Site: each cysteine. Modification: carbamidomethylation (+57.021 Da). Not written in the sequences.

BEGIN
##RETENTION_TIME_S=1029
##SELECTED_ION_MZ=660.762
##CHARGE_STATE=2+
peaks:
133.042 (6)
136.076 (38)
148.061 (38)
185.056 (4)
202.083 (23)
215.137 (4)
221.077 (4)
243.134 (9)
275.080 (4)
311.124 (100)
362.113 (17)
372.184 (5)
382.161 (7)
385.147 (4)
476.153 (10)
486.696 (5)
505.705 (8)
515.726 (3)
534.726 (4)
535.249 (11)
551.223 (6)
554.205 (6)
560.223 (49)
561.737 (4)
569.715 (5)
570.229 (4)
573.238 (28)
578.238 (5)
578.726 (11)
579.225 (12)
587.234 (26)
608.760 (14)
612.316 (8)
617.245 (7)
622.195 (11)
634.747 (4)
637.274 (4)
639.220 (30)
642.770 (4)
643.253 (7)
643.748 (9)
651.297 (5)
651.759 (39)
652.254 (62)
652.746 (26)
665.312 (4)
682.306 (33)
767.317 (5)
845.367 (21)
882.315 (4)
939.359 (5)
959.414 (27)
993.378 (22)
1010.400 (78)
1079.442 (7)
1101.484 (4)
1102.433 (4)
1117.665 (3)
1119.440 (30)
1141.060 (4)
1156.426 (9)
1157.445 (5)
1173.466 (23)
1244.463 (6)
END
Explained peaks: y(1) (148.061); y(2) (311.124); y(3) (382.161); y(5) (554.205); y(6) (682.306); y(7) (845.367); y(8) (959.414); y(9) (1119.440); y(9)++ (560.223); y(10)++ (617.245); b(2) (202.083); b(3) (362.113); b(4) (476.153); b(5) (639.220); b(6) (767.317); b(8) (939.359); b(9) (1010.400); b(9)++ (505.705); b(10) (1173.466); b(10)++ (587.234); y(9)-H2O++ (551.223); b(2)-NH3 (185.056); b(5)-NH3 (622.195); b(9)-NH3 (993.378); b(10)-NH3 (1156.426); b(10)-H2O++ (578.238); b(10)-NH3++ (578.726); parent-H2O++ (651.759); parent-NH3++ (652.254); internal NC (275.080); C(cam) immonium (133.042); Y immonium (136.076); b(10)-NH3++ M+1 (579.225)
Ranked matches:
1) SNCNYKDGAYE (very high)
Elemental formula: C54H77N15O22S
Calculated monoisotopic mass: 1319.5088 Da
Bonds covered: 9 of 10
Residues the ladder does not order: D7-G8

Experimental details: Conditions of this sample: run type: standard. The fragmentation method was HCD. These are synthetic peptides, not a digest.